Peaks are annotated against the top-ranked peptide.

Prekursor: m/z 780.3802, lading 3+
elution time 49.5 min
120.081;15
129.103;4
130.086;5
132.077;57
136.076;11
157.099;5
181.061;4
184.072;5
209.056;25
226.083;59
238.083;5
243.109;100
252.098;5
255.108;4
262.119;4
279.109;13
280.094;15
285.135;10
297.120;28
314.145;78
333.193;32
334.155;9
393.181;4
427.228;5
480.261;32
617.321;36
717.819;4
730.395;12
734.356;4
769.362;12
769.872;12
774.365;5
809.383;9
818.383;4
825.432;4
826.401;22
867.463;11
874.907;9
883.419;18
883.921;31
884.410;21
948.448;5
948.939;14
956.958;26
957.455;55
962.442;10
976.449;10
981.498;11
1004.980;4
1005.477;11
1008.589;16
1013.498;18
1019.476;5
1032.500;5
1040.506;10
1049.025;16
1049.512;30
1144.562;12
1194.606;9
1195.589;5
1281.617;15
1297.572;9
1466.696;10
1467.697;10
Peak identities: y2 (333.193), y3 (480.261), y4 (617.321), y5 (730.395), y6 (867.463), y7 (981.498), y8 (1144.562), y9 (1281.617), y11 (1466.696), y12^2+ (769.362), y13^2+ (826.401), y14^2+ (883.419), y15^2+ (956.958), y16^2+ (1013.498), y17^2+ (1049.025), b2 (243.109), b3 (314.145), b4 (427.228), y1-H2O (129.103), y1-NH3 (130.086), y14-NH3^2+ (874.907), y15-NH3^2+ (948.448), y16-NH3^2+ (1004.980), b2-NH3 (226.083), b3-NH3 (297.120), b10-H2O (1040.506), precursor-H2O^3+ (774.365), internal FN (262.119), internal HF (285.135), internal FW (334.155), F immonium (120.081), Y immonium (136.076), y14^2+ isotope (883.921), y15^2+ isotope (957.455), y11 isotope (1467.697)
Likeliest peptide: NQALFNNAGQHYNHIHFWK, probability 99%
Modifications: none
Mass error: +1.9 ppm
Share of listed intensity explained: 69%
Backbone bonds with an ion: 15 of 18
From protein: Superoxide dismutase (BruAb1_0588, Q57EG8)
Neutral mass: 2338.119 Da

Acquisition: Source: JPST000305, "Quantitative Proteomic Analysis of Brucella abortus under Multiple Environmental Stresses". The sample is from Brucella abortus. Experimental condition: strain: 104-M; material: cells. The proteins were cleaved with trypsin. Which instrument? Q Exactive.